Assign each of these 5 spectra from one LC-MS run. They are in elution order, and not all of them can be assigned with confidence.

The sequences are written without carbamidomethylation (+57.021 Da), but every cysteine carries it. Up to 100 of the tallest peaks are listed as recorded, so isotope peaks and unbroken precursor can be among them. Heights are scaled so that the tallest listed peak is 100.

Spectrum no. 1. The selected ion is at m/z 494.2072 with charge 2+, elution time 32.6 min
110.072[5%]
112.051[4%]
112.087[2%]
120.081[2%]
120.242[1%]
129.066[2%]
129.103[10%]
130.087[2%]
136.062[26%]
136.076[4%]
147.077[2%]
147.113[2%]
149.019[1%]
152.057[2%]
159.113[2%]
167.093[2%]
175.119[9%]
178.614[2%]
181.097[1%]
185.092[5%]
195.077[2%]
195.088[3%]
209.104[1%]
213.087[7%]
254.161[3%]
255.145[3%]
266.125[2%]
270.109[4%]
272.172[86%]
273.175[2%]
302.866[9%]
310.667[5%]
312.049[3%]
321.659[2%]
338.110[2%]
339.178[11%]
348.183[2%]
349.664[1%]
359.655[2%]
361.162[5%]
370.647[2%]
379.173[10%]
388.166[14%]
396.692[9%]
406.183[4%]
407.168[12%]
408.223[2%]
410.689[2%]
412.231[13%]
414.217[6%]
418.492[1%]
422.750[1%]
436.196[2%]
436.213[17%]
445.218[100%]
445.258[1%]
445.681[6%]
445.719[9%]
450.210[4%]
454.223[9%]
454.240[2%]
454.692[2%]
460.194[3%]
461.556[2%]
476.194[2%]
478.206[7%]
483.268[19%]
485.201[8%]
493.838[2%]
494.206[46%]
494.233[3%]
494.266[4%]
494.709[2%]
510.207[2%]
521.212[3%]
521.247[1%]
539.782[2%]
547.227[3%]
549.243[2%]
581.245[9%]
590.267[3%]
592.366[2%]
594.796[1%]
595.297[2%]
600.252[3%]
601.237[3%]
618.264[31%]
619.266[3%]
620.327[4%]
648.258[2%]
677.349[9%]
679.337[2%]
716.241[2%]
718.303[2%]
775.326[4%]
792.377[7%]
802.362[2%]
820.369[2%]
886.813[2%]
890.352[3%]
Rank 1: PDGHAAS(+79.97)PR (99%)
Mass error: +2.8 ppm; Backbone bonds with an ion: 8 of 8; From protein: Calmodulin-regulated spectrin-associated protein 3 (CAMSAP3, Q9P1Y5); Protein positions: 328-336; Taxon: Homo sapiens
Fragment annotation: 175.12 y1, 272.17 y2, 510.21 y4, 581.25 y5, 718.30 y6, 359.66 y6²⁺, 775.33 y7, 388.17 y7²⁺, 890.35 y8, 445.68 y8²⁺, 213.09 b2, 270.11 b3, 407.17 b4, 478.21 b5, 549.24 b6, 716.24 b7, 254.16 y2-H2O, 255.15 y2-NH3, 412.23 y4-H3PO4, 483.27 y5-H3PO4, 620.33 y6-H3PO4, 310.67 y6-H3PO4²⁺, 677.35 y7-H3PO4, 339.18 y7-H3PO4²⁺, 792.38 y8-H3PO4, 396.69 y8-H3PO4²⁺, 195.08 b2-H2O, 460.19 b5-H2O, 618.26 b7-H3PO4, 185.09 a2, 379.17 a4, 450.21 a5, 521.25 a6, 445.22 parent-H3PO4²⁺, 485.20 parent-H2O²⁺, 494.21 parent²⁺, 167.09 GH-CO internal, 195.09 GH internal, 209.10 HA internal, 266.13 GHA internal, 110.07 imm H, 112.09 imm R-NH3, 273.18 y2 13C, 445.72 parent-H3PO4²⁺ 13C, 494.71 parent²⁺ 13C, 619.27 b7-H3PO4 13C

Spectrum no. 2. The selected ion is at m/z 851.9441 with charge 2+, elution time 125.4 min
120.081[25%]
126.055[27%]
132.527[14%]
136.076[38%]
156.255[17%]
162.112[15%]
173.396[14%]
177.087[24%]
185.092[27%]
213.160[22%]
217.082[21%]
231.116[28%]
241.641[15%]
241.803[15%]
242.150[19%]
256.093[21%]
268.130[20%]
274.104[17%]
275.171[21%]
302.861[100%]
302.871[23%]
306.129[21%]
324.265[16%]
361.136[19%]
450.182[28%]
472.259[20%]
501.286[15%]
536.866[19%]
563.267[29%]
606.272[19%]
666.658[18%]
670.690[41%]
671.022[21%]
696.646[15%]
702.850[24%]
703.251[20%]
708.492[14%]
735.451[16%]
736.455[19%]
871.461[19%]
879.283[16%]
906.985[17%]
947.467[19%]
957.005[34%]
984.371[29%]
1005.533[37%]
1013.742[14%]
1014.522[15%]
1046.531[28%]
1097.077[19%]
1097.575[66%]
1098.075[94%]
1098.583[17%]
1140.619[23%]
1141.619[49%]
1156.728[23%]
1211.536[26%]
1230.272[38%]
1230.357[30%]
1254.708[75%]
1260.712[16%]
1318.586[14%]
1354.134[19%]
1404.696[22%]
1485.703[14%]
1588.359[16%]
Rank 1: VLS(+79.97)PLRSPPLIGSESA (40%); VLSPLRS(+79.97)PPLIGSESA (25%)
Fragment annotation for the first candidate: 177.09 y2, 306.13 y3, 450.18 y5, 563.27 y6, 213.16 b2, 1140.62 b10, 735.45 b7-H3PO4

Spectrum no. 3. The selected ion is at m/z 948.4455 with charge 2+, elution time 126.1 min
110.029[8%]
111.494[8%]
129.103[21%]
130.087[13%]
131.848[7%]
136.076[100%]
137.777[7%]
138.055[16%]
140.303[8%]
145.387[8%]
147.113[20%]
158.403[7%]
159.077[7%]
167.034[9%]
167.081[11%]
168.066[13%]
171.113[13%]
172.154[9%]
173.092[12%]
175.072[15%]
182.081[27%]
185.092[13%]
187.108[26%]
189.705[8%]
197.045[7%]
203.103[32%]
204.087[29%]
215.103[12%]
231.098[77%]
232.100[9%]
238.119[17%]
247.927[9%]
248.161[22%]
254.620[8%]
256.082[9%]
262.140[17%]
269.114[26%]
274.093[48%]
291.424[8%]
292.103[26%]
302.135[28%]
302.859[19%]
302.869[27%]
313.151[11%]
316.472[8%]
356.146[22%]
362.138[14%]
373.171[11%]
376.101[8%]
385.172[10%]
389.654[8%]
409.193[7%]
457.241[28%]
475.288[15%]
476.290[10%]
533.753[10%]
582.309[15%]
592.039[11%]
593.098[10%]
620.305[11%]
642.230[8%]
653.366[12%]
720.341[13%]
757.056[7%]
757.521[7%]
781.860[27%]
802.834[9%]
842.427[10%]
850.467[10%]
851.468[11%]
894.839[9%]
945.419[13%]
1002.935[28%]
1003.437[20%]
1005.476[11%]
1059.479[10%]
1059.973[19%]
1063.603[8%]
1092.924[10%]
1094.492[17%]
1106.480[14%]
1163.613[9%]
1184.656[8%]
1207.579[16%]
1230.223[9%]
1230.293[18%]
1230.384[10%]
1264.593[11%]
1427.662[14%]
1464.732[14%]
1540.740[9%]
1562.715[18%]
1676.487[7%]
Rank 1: GLYPGSSKPS(+79.97)PIYISSY (95%)
Mass error: +0.6 ppm; Backbone bonds with an ion: 9 of 16; From protein: Plakophilin-4 (PKP4, Q99569); Protein positions: 1082-1098; Taxon: Homo sapiens
Fragment annotation: 182.08 y1, 269.11 y2, 356.15 y3, 842.43 y7, 1106.48 y9, 1562.72 y14, 781.86 y14²⁺, 171.11 b2, 1264.59 b12, 1427.66 b13, 1540.74 b14, 1464.73 y14-H3PO4, 457.24 PGSSK internal, 136.08 imm Y

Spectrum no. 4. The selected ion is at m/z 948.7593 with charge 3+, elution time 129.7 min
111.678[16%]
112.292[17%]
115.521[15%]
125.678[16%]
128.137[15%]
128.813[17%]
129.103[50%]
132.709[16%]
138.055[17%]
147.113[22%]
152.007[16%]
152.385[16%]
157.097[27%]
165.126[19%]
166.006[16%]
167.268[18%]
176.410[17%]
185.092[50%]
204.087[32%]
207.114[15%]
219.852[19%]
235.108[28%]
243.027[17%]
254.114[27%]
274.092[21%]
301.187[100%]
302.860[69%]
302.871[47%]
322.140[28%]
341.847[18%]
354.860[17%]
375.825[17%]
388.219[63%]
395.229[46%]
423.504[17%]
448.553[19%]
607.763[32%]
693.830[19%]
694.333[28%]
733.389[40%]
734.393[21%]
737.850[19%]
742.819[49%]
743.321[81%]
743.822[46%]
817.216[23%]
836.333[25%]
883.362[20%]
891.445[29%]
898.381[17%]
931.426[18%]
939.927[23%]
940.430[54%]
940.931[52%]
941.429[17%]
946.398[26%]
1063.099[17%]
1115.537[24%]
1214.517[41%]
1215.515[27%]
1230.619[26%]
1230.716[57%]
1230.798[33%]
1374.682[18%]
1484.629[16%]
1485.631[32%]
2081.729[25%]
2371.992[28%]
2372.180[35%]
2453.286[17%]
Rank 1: AYSYFASSSPPLSPSSPSES(+79.97)PTFSPGK as its M+2 isotope (55%); AYSYFASSSPPLSPSS(+79.97)PSESPTFSPGK as its M+2 isotope (15%); AYSYFASSSPPLSPSSPS(+79.97)ESPTFSPGK as its M+2 isotope (15%)
From protein: Protein bassoon (BSN, Q9UPA5); Protein positions: 1469-1495; Taxon: Homo sapiens
Fragment annotation for the first candidate: 147.11 y1, 301.19 y3, 388.22 y4, 733.39 y7, 1484.63 y14, 742.82 y14²⁺, 939.93 y18²⁺, 235.11 b2, 322.14 b3, 129.10 y1-H2O, 883.36 y8-NH3, 1115.54 y11-H3PO4, 693.83 y14-H3PO4²⁺, 946.40 b9-H2O, 207.11 a2, 395.23 SPPL internal, 694.33 y14-H3PO4²⁺ 13C, 734.39 y7 13C, 743.32 y14²⁺ 13C, 743.82 y14²⁺ 13C2, 940.43 y18²⁺ 13C, 940.93 y18²⁺ 13C2, 941.43 y18²⁺ 13C3, 1485.63 y14 13C

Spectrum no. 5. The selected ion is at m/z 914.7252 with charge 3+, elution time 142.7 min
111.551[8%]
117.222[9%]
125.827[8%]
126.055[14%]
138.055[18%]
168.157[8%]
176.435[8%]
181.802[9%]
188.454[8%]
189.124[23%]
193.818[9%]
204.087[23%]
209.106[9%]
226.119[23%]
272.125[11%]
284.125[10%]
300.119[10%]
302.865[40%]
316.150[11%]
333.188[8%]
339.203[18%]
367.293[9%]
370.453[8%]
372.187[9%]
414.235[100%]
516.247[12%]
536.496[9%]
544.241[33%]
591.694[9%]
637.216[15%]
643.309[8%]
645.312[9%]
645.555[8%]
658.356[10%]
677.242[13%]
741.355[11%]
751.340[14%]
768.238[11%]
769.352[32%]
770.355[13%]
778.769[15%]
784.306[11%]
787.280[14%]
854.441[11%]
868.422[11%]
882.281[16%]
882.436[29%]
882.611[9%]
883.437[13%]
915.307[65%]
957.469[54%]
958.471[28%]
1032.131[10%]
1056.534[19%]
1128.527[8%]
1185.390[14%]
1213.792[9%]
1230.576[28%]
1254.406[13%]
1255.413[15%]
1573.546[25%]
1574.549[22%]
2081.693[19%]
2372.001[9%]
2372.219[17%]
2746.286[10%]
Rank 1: TCNS(+79.97)PQNSTDSVSDIVPDSPFPGALG (80%); T(+79.97)CNSPQNSTDSVSDIVPDSPFPGALG (10%)
From protein: Ubiquitin carboxyl-terminal hydrolase 10 (USP10, Q14694); Protein positions: 208-233; Taxon: Homo sapiens
Fragment annotation for the first candidate: 189.12 y2, 414.24 y5, 658.36 y7, 957.47 y10, 1056.53 y11, 768.24 b6, 882.28 b7, 1185.39 b10, 1573.55 b14, 784.31 b7-H3PO4, 1254.41 b11-H2O, 226.12 PGA internal, 300.12 PDS internal, 316.15 SDI internal, 339.20 PGAL internal, 544.24 PDSPF internal, 958.47 y10 13C, 1255.41 b11-H2O 13C, 1574.55 b14 13C

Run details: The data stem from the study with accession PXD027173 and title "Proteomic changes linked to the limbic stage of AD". The biological source of the sample is Homo sapiens. Conditions of this sample: material: brain tissue, entorhinal cortex; clinical group: Alzheimer's disease (Braak stage III-IV); extract: Fe(III)-IMAC phosphopeptide enrichment. The peptides come from proteins digested with trypsin. The peptide ions were fragmented by HCD; the mass spectrometer was Q Exactive HF.